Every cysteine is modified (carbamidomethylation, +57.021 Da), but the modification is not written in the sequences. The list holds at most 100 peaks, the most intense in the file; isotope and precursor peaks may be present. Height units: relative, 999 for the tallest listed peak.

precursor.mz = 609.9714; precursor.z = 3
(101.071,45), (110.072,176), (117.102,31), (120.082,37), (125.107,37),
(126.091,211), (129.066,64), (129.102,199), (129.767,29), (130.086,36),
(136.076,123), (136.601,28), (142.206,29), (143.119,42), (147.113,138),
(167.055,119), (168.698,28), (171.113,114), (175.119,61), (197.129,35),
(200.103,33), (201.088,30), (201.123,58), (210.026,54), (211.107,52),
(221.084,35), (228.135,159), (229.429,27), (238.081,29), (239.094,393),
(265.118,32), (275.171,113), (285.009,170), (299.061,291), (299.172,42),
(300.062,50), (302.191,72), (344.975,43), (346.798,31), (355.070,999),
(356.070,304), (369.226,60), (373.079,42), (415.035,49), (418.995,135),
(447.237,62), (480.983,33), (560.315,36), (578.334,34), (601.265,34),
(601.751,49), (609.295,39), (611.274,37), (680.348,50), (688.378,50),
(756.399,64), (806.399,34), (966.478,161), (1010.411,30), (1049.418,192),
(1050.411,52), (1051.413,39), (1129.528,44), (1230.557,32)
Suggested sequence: VQAVAETYGSAASHSPPR [90%]
Modifications: none; Molecular formula: C78H122N24O27; Backbone bonds with an ion: 6 of 17; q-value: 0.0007; Observed mass: 1826.892 Da; Order not fixed by the main ion series: V1-Q2, V4-Y8, G9-A12, S13-S15
Peak identities: 110.07 [imm(H)], 966.48 [y10], 228.14 [b2], 136.08 [imm(Y)], 175.12 [y1], 369.23 [y3], 211.11 [b2-NH3], 680.35 [y6], 101.07 [imm(Q)], 299.17 [b3]

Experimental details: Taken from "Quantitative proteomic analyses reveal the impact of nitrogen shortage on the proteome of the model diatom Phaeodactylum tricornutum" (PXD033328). The sample under study is from Phaeodactylum tricornutum. Experimental condition: strain: Pt1 CCMP2561; material: cells; time: 7 days. Proteins were proteolysed with trypsin. Fragmentation: HCD; instrument: Q Exactive HF.